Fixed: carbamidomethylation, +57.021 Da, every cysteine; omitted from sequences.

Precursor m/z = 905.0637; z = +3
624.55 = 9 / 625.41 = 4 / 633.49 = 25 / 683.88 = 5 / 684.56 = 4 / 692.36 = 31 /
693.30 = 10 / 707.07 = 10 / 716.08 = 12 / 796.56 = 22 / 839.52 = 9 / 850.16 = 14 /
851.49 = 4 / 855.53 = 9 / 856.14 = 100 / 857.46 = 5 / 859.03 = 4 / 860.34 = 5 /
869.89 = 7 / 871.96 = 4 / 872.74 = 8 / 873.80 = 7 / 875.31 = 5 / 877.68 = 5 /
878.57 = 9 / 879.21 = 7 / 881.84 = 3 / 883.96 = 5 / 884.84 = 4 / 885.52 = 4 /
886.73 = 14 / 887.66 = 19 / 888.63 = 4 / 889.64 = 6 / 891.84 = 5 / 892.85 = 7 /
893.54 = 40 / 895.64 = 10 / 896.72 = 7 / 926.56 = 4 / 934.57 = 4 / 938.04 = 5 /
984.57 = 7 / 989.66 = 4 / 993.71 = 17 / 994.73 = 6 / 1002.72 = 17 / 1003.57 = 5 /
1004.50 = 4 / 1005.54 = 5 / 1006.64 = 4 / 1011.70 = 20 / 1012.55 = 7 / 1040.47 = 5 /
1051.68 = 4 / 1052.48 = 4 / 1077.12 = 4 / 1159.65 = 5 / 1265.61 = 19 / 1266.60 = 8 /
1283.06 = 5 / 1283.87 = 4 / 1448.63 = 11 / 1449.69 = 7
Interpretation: GAIEQHFNDFSTTPQNSFPQCCK (0.90)
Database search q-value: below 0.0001
Protein's organism: Magallana gigas
Order taken from the database: G1-D9, S11-T12, P14-Q15, P19-K23
Ions assigned: 692.36: y5; 839.52: y6; 926.56: y7; 1040.47: y8; 1265.61: y10; 633.49: y10²⁺; 683.88: y11²⁺; 851.49: y14²⁺; 1159.65: b10; 1448.63: b13; 938.04: b17²⁺; 1011.70: b18²⁺; 716.08: b13-H2O²⁺; 1002.72: b18-H2O²⁺; 693.30: y5 M+1; 1266.60: y10 M+1

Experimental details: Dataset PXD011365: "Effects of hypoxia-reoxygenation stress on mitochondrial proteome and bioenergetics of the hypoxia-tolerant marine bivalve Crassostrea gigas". The sample analysed here came from Magallana gigas. Experimental condition: material: gill mitochondria; extract: phosphoprotein-enriched mitochondrial proteins. Protein cleavage by trypsin. Expect fragment mass errors of up to 0.5 m/z.